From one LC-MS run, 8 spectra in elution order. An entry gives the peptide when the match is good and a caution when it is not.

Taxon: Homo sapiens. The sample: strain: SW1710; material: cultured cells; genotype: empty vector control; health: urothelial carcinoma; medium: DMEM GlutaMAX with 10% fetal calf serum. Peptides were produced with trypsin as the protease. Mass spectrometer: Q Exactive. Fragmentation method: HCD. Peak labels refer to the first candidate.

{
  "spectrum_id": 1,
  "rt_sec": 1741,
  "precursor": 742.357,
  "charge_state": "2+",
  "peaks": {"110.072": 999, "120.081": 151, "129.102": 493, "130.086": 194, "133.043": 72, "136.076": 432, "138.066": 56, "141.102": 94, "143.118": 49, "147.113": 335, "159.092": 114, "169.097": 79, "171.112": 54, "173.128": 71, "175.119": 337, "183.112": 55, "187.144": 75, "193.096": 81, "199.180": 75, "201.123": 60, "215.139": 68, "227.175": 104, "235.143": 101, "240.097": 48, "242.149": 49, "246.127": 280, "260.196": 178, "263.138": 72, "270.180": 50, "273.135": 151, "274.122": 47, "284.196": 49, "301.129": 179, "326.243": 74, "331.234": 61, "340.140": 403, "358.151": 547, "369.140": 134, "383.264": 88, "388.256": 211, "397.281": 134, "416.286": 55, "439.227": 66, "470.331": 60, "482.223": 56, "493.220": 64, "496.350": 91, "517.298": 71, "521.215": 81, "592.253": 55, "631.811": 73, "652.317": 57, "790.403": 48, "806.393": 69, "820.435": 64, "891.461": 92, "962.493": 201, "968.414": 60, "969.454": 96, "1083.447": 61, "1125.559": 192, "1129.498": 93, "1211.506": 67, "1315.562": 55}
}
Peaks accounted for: 147.113 -> y1; 260.196 -> y2; 331.234 -> y3; 388.256 -> y4; 517.298 -> y5; 891.461 -> y8; 962.493 -> y9; 1125.559 -> y10; 631.811 -> y11^2+; 358.151 -> b3; 521.215 -> b4; 592.253 -> b5; 129.102 -> y1-H2O; 130.086 -> y1-NH3; 340.140 -> b3-H2O; 193.096 -> a2; 493.220 -> a4; 242.149 -> GAL internal; 246.127 -> C[+57.0215]L-CO internal; 273.135 -> YH-CO internal; 274.122 -> C[+57.0215]L internal; 301.129 -> YH internal; 110.072 -> imm H; 133.043 -> imm C(cam); 136.076 -> imm Y
Putative IDs:
  GYHYATC[+57.0215]LEGALK with an M+1 precursor, strong, 90%
Residues the ladder does not order: G1-Y2, T6-L8

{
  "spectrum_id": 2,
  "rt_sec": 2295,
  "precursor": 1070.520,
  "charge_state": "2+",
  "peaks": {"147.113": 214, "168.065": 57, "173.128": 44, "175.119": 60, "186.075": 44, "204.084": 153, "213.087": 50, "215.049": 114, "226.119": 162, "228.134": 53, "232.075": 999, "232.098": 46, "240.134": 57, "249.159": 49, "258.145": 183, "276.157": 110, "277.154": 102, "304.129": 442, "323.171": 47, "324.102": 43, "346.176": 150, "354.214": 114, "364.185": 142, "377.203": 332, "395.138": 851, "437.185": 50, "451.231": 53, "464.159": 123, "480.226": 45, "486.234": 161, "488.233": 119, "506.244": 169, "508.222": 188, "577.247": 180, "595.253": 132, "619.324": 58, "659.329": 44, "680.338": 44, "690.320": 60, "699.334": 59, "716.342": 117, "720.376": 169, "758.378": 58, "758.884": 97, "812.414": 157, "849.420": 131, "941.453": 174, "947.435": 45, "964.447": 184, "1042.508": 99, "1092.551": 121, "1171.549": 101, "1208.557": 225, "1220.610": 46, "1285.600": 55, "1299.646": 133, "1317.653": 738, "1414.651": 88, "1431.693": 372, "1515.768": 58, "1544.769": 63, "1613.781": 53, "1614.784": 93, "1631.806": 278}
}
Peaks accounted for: none made
Putative IDs: unknown

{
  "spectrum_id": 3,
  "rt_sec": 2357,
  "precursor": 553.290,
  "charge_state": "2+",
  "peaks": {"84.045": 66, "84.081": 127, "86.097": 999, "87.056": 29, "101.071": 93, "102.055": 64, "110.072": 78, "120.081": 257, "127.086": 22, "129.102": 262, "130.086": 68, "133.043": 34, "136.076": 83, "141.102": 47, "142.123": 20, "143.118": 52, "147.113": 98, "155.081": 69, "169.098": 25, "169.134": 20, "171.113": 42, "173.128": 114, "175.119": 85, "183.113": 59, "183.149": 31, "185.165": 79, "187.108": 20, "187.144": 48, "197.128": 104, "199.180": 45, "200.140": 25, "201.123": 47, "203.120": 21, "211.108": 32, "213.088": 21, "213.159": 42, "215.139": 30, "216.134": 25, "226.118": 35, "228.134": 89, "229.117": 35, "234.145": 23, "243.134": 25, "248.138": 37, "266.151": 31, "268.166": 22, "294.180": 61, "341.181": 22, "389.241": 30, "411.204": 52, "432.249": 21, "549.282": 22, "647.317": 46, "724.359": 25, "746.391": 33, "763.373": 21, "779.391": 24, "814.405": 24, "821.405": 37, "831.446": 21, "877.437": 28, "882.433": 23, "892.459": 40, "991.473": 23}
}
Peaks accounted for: 147.113 -> y1; 389.241 -> y3; 647.317 -> y5; 746.391 -> y6; 877.437 -> y7; 991.473 -> y8; 228.134 -> b2; 129.102 -> y1-H2O; 130.086 -> y1-NH3; 211.108 -> b2-NH3; 200.140 -> a2; 84.045 -> imm E-H2O; 84.081 -> imm K-NH3; 86.097 -> imm L/I; 87.056 -> imm N; 102.055 -> imm E
Putative IDs:
  INMVEELEK with an M+1 precursor, moderate, 80%

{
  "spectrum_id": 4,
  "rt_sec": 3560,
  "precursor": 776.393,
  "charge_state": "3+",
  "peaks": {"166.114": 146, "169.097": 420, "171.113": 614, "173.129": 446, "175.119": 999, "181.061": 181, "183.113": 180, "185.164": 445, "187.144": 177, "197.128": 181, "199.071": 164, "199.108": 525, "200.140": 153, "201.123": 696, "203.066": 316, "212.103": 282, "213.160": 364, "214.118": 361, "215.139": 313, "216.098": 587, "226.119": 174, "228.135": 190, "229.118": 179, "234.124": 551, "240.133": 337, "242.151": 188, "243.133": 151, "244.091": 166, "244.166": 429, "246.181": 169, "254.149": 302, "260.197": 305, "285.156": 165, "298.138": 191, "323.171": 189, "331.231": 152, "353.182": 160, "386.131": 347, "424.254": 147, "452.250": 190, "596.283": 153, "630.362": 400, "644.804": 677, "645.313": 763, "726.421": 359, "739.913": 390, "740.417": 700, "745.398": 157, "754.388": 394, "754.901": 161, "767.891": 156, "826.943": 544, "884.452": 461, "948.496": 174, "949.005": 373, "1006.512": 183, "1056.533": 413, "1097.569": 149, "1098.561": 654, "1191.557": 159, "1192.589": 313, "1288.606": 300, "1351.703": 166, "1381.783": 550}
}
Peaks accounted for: 175.119 -> y1; 166.114 -> y2^2+; 745.398 -> y12^2+; 826.943 -> y13^2+; 884.452 -> y14^2+; 948.496 -> y15^2+; 1056.533 -> y17^2+; 216.098 -> b2; 199.071 -> b2-NH3; 949.005 -> y15^2+ iso1
Putative IDs:
  SQTDKDYYQLQAILEAERR, strong, 90%
Organism: Homo sapiens; Residues the ladder does not order: S1-Q2, T3-D4, Y8-E17

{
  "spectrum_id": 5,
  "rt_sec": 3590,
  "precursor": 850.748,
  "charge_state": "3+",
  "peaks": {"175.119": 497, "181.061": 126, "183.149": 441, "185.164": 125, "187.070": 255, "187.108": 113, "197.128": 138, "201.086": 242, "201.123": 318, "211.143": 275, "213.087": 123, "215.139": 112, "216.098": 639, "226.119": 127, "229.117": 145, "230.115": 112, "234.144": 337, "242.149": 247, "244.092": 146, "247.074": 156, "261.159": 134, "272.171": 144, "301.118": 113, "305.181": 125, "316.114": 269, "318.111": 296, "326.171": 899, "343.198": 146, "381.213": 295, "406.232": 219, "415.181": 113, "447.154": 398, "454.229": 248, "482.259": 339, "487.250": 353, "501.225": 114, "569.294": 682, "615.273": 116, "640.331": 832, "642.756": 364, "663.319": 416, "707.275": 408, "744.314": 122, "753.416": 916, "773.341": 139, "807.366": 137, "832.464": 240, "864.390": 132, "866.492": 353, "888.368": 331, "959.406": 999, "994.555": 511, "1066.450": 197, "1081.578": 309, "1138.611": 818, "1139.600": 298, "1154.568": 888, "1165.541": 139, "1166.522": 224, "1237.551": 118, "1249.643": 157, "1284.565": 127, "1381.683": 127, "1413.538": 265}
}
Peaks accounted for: 234.144 -> y2; 381.213 -> y3; 482.259 -> y4; 569.294 -> y5; 640.331 -> y6; 753.416 -> y7; 866.492 -> y8; 994.555 -> y10; 1081.578 -> y11; 1138.611 -> y12; 1381.683 -> y14; 216.098 -> b2; 773.341 -> b7; 888.368 -> b8; 959.406 -> b9; 1284.565 -> b12; 807.366 -> b16^2+; 1249.643 -> y13-NH3; 183.149 -> PL-CO internal; 187.070 -> GE internal; 201.123 -> LD-CO internal; 211.143 -> PL internal; 229.117 -> LD internal; 242.149 -> GAI internal; 244.092 -> EN internal; 316.114 -> EDA internal; 326.171 -> PLD internal; 454.229 -> PLDQ internal
Putative IDs:
  SQENKGEDAPLDQGSGAILASTFSK, very strong, 99%
Organism: Homo sapiens; Residues the ladder does not order: S1-Q2, E3-E7, P10-L11, S24-K25

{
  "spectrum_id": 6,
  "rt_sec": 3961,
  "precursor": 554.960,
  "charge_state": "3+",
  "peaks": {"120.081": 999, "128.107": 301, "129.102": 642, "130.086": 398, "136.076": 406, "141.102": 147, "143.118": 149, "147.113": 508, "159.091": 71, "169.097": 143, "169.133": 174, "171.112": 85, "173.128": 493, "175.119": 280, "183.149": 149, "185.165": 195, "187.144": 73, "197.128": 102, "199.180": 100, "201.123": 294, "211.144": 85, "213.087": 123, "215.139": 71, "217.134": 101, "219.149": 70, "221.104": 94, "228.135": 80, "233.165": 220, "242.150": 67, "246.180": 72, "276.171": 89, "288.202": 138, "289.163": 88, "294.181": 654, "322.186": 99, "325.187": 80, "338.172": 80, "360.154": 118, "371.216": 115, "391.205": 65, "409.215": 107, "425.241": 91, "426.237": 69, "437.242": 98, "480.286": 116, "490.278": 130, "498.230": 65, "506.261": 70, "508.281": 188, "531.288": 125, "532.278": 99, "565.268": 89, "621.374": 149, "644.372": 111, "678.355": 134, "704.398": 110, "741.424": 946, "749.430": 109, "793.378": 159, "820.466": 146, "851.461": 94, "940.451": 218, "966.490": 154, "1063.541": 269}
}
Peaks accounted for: none made
Putative IDs: none found
Part of the spectrum fits: ALHSVLQAVPLNELR, charge 3, m/z 553.99; its peaks: 175.119 -> y1; 288.202 -> y2; 322.186 -> b3; 531.288 -> y4; 621.374 -> b6; 644.372 -> y5; 741.424 -> y6; 749.430 -> b7; 820.466 -> b8

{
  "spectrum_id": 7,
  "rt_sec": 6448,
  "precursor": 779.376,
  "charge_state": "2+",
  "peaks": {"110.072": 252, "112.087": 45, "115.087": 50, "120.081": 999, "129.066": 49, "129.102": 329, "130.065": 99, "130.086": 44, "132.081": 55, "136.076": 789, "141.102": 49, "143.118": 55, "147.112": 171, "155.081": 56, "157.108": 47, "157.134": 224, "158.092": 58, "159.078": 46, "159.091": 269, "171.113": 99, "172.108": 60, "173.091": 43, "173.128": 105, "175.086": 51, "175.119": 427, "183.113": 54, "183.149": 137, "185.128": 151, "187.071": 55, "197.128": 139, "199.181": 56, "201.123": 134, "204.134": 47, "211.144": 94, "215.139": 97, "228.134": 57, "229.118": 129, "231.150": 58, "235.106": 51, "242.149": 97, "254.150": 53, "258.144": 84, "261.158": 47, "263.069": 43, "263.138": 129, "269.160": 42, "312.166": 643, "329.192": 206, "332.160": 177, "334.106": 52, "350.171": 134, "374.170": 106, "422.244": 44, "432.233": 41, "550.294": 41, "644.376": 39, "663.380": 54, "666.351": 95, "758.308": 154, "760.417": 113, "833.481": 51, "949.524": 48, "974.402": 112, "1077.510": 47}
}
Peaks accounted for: none made
Putative IDs: no reliable match

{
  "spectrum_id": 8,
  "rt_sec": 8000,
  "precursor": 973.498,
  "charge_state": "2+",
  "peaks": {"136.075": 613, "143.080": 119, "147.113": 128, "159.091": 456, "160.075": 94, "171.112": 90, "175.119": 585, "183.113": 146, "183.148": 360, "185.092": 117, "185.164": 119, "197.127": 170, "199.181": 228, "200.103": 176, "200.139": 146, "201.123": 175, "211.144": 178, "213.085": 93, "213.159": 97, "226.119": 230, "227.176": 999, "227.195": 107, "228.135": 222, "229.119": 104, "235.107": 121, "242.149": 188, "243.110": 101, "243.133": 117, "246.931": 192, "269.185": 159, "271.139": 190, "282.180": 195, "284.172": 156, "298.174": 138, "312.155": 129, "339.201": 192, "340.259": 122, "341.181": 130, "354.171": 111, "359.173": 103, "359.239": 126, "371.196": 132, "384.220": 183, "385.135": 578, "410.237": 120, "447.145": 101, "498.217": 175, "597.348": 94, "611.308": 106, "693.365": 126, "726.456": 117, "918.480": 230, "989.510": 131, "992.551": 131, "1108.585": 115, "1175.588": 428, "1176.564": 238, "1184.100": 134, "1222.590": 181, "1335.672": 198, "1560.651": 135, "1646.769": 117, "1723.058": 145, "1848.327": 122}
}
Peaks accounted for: none made
Putative IDs: no reliable match